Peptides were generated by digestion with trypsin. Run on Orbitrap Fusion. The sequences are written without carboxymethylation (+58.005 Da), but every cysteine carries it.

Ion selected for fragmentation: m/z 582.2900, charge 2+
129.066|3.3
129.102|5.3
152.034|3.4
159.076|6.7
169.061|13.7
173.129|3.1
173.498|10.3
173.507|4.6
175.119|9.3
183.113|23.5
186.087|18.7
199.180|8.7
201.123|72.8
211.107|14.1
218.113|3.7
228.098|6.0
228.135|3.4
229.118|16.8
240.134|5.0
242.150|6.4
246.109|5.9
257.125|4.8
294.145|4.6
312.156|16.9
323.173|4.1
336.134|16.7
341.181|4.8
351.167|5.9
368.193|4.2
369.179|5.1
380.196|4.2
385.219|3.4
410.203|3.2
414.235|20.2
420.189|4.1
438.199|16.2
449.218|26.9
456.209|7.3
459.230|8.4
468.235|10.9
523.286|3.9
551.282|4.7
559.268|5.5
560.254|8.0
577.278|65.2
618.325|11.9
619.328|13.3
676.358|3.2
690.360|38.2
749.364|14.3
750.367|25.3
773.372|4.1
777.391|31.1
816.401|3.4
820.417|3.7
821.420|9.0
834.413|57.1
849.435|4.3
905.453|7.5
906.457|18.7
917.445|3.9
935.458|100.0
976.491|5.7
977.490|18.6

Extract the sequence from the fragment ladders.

Neutral precursor mass: 1162.565 Da, from m/z 582.2900 at charge 2+.

Reading from the C-terminal end, the y series starts at water plus a proton (19.018):
y1 175.119: +156.101 = R
y2 336.134: +161.015 = C(+58.01)
y3 449.218: +113.084 = L/I
y4 577.278: +128.060 = Q
y5 690.360: +113.082 = L/I
y6 777.391: +87.031 = S
y7 834.413: +57.022 = G
y8 935.458: +101.045 = T
Last y ion to whole peptide (MH+): 228.11 = tentatively D + L/I, or E + V, order unknown

Result: <228.11>TGSLQLCR, incomplete where a mass is shown. L = Leu or Ile.

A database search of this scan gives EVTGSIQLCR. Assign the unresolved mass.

EV accounts for the 228.11 gap (calc. 228.111).
Whole peptide: calculated 1162.565 Da, measured 1162.565.

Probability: 0.99
Interpreted peaks:
- 159.076: TG internal
- 175.119: y1
- 201.123: a2
- 211.107: b2-H2O
- 228.098: TGS-H2O internal
- 229.118: b2
- 242.150: IQ internal
- 246.109: TGS internal
- 312.156: b3-H2O
- 336.134: y2
- 369.179: b4-H2O
- 380.196: y6-H2O(2+)
- 449.218: y3
- 456.209: b5-H2O
- 459.230: y8-H2O(2+)
- 468.235: y8(2+)
- 559.268: y4-H2O
- 560.254: y4-NH3
- 577.278: y4
- 690.360: y5
- 777.391: y6
- 816.401: y7-H2O
- 834.413: y7
- 917.445: y8-H2O
- 935.458: y8
Probable co-eluting peptide: GQAGVM(+15.99)GFPGPK, 2+, precursor 581.29. Ions: b2 186.087, b3 257.125, y7 749.364, y9 905.453, y10 976.491